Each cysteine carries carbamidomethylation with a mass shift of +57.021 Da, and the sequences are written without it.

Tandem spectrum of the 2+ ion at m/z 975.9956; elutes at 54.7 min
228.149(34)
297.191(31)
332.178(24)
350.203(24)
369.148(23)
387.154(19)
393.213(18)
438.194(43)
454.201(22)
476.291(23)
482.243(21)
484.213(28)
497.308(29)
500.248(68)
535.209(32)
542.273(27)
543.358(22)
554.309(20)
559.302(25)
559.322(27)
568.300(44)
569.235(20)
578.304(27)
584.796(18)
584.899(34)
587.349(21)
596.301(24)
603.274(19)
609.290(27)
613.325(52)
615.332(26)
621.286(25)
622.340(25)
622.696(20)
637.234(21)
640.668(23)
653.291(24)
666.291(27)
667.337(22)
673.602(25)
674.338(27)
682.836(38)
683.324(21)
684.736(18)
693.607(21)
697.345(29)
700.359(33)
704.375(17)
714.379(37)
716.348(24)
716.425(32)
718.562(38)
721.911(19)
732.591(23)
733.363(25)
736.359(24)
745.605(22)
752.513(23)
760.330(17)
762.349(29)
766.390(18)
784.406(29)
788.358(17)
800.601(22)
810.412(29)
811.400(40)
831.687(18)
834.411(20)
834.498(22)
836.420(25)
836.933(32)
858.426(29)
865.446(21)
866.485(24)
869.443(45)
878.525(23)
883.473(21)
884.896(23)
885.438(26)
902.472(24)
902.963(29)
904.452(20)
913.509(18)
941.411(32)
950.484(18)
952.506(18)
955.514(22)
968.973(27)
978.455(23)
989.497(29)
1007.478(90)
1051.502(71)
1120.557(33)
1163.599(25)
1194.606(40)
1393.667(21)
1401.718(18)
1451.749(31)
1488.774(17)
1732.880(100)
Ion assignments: 332.178: y3 | 559.302: y5 | 836.420: y7 | 1051.502: y9 | 1451.749: y13 | 500.248: b5 | 613.325: b6 | 700.359: b7 | 1732.880: b16 | 542.273: y5-NH3 | 704.375: y6-H2O | 369.148: b4-H2O | 482.243: b5-H2O | 596.301: b6-NH3 | 683.324: b7-NH3
Potential peptides: {"NASNLISTVTNNYINIAE": "70%", "something unlisted": "30%"}

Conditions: The sample under study is from Caulobacter vibrioides NA1000. Sample details: strain: NA1000; medium: PYE. The peptides come from proteins digested with trypsin. Instrument: timsTOF Pro.